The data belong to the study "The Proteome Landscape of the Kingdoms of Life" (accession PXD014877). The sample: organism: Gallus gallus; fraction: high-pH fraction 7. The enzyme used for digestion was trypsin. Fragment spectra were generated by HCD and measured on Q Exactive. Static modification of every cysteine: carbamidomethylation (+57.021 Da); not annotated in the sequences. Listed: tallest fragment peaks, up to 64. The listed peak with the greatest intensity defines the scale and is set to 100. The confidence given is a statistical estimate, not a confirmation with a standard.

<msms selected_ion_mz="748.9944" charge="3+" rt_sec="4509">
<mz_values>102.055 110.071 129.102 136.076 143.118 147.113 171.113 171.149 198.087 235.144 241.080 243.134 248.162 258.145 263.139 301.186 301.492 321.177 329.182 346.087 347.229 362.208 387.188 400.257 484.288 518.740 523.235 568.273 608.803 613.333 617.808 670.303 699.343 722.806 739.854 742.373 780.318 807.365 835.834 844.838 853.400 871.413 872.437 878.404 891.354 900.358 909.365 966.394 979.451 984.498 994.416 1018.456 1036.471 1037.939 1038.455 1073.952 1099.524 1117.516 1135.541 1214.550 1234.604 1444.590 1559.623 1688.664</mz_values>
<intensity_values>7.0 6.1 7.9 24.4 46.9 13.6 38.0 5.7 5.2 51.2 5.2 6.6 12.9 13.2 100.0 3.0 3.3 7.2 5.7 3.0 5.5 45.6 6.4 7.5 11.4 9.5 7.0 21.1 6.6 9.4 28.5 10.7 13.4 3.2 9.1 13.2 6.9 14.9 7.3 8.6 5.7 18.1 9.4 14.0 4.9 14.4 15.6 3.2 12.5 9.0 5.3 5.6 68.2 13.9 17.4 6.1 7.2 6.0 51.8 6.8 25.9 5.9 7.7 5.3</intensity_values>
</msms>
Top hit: VASGLEEDDDDDLEEEHVTK
Reliability: 99%
Mods: none | Formula: C91H141N23O43 | Matched intensity: 36% | Bond coverage: 16 of 19 | From protein: ATP-dependent DNA helicase DDX11 (DDX11, A0A8V0YLC1) | Location: 212-231 | Neutral mass: 2243.961 Da
Peak labels:
- 143.118: a2
- 171.113: b2
- 871.413: y7
- 909.365: y15++
- 900.358: y15-H2O++
- 1037.939: y18++
- 147.113: y1
- 258.145: b3
- 742.373: y6
- 248.162: y2
- 484.288: y4
- 613.333: y5
- 984.498: y8
- 844.838: y14++
- 129.102: y1-H2O
- 1559.623: y13
- 835.834: y14-H2O++
- 1099.524: y9
- 102.055: immonium E
- 780.318: y13++
- 1214.550: y10
- 387.188: internal SGLE
- 110.071: immonium H
- 1444.590: y12
- 853.400: y7-H2O
- 329.182: internal ASGL
- 347.229: y3
- 994.416: y17++
- 1688.664: y14
- 722.806: y12++
- 346.087: internal DDD
Another precursor seems to contribute: VYVVGTAHFSDSSK, charge 2, m/z 748.87; its peaks: b2 263.139, y3 321.177, b3 362.208, y5 523.235, y6 670.303, y7 807.365, y8 878.404, y9 979.451, y10 1036.471, y11 1135.541, y12 1234.604